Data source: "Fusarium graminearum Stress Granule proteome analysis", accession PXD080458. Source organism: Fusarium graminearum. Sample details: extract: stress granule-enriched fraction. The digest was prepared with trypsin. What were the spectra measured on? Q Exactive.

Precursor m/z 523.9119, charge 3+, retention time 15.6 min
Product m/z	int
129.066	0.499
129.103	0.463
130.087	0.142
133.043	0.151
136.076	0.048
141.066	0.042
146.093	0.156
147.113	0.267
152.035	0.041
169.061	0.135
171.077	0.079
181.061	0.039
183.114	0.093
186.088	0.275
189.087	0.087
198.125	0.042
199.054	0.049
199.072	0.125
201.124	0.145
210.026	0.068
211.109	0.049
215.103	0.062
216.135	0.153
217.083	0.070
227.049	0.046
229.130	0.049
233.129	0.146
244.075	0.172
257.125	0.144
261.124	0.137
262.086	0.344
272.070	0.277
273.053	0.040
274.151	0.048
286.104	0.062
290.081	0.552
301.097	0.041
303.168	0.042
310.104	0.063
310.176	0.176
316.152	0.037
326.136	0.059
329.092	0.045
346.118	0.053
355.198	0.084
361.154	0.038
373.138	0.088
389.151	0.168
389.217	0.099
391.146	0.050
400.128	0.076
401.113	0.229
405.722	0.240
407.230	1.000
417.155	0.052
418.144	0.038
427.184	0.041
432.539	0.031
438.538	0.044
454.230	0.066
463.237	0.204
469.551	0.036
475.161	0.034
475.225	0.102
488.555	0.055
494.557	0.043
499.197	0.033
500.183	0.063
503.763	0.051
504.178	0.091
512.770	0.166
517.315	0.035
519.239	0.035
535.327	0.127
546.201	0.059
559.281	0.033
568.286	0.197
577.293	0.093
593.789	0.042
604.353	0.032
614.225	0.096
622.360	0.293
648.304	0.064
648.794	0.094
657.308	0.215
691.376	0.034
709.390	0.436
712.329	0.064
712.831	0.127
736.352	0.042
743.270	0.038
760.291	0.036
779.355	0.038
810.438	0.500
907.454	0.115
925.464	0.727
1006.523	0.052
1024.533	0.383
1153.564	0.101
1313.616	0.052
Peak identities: y1 147.113, y2 310.176, y3 407.230, y4 535.327, y5 622.360, y6 709.390, y6(2+) 355.198, y7 810.438, y7(2+) 405.722, y8 925.464, y8(2+) 463.237, y9 1024.533, y9(2+) 512.770, y10 1153.564, y10(2+) 577.293, y11 1313.616, y11(2+) 657.308, y11(3+) 438.538, b2 129.066, b3 257.125, b4 417.155, b5 546.201, b7 760.291, y1-18 129.103, y1-17 130.087, y3-18 389.217, y4-18 517.315, y5-18 604.353, y5-17(2+) 303.168, y6-18 691.376, y8-18 907.454, y8-18(2+) 454.230, y9-18 1006.523, y9-18(2+) 503.763, y10-18(2+) 568.286, y11-18(2+) 648.304, y11-17(2+) 648.794, y12-18(2+) 712.329, y12-17(2+) 712.831, b4-17 400.128, b7-17 743.270, a3 229.130, internal-TS-18 171.077, internal-GQ 186.088, internal-TS 189.087, internal-SK-18 198.125, internal-DT-18 199.072, internal-VD 215.103, internal-SK 216.135, internal-DT 217.083, internal-PY-28 233.129, internal-PY 261.124, internal-C[+57.0215]E-28 262.086, internal-C[+57.0215]E-18 272.070, internal-C[+57.0215]E 290.081, internal-VDT 316.152, internal-GQC[+57.0215] 346.118, internal-C[+57.0215]EV 389.151, internal-DTSS 391.146, internal-GQC[+57.0215]E 475.161, internal-C[+57.0215]EVD 504.178, immonium C(cam) 133.043, immonium Y 136.076
Possible peptides: {"AGQC[+57.0215]EVDTSSKPYK": "high, 99%"}
Elemental formula: C65H104N18O25S | Precursor mass error: -0.1 ppm | Matched intensity: 81% | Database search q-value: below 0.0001 | Source protein: RRM domain-containing protein (FUG_LOCUS257876, A0A4E9DWL7) | Species: Gibberella zeae